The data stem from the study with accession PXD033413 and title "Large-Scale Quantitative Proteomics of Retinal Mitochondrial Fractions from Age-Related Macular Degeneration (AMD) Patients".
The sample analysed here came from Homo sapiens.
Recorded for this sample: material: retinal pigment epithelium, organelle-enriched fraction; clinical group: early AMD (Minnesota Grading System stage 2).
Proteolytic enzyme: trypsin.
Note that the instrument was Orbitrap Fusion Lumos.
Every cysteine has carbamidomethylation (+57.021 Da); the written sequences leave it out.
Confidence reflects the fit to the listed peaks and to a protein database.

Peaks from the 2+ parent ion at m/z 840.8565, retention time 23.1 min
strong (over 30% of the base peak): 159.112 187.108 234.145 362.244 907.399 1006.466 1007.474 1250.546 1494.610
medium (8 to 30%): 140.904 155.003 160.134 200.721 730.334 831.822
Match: SVEDDEVGDEEDKSK 90%
Explained intensity: 77% | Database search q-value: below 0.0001 | Observed mass: 1679.698 Da | Residues whose order the peaks leave open: S1-V2, E3-D4, D5-E6, G8-D12, S14-K15
Ion assignments:
159.112 → a2+
187.108 → b2+
234.145 → y2+
362.244 → y3+
907.399 → y8+
1006.466 → y9+
1007.474 → y9+ isotope
1250.546 → y11+
1494.610 → y13+